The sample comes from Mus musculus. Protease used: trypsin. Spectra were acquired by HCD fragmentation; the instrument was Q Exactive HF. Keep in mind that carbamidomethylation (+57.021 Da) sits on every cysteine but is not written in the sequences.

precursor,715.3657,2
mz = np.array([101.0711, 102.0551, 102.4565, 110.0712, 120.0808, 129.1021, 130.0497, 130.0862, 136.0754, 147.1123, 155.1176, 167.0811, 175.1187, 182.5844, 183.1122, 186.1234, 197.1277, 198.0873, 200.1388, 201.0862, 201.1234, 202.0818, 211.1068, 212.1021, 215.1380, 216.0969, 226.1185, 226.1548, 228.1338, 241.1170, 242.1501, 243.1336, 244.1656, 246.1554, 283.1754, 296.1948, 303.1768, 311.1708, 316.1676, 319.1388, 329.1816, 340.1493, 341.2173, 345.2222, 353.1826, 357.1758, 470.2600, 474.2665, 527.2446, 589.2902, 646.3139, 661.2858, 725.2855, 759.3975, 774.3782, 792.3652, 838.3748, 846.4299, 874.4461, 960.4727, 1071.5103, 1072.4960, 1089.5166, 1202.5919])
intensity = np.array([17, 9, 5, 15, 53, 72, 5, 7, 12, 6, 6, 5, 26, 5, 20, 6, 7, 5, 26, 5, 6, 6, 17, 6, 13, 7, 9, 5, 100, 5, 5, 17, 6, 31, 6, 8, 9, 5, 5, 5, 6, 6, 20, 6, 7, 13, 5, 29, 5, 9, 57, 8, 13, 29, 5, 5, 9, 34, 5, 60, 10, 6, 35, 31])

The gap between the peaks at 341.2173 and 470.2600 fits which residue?
Here the gap is 129.0427, a match for glutamate (E) with its residue mass of 129.0426.

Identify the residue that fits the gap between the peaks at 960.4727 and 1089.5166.
The observed gap, 129.0439, agrees with the residue mass of glutamate (E), 129.0426.

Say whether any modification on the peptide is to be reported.
No, nothing to report.

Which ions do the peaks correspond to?
ion	m/z
b(2)	228.13
y(9)	960.47
y(6)	646.31
y(10)	1089.52
y(8)	846.43
y(11)	1202.59
y(2)	246.16
y(7)	759.40
y(4)	474.27
a(2)	200.14
y(1)	175.12
b(3)	341.22
internal SL-H2O	183.11
b(2)-NH3	211.11
internal LE	243.13
internal NLE	357.18
internal LE-CO	215.14
y(10)-H2O	1071.51
y(5)	589.29
immonium E	102.06
internal SL	201.12
y(10)-NH3	1072.50
internal NS	202.08
internal EA	201.09
b(4)	470.26

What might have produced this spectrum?
INLENSLGDVEAR (firm, 99%)

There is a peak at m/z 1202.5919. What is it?
You are looking at y(11) at m/z 1202.5919, which corresponds to the last 11 residues (LENSLGDVEAR), charge 1+.

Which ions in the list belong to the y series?
y1, y2, y4, y5, y6, y7, y8, y9, y10 and y11.

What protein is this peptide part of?
Keratin, type I cytoskeletal 18 (Krt18, P05784), residues 311 to 323.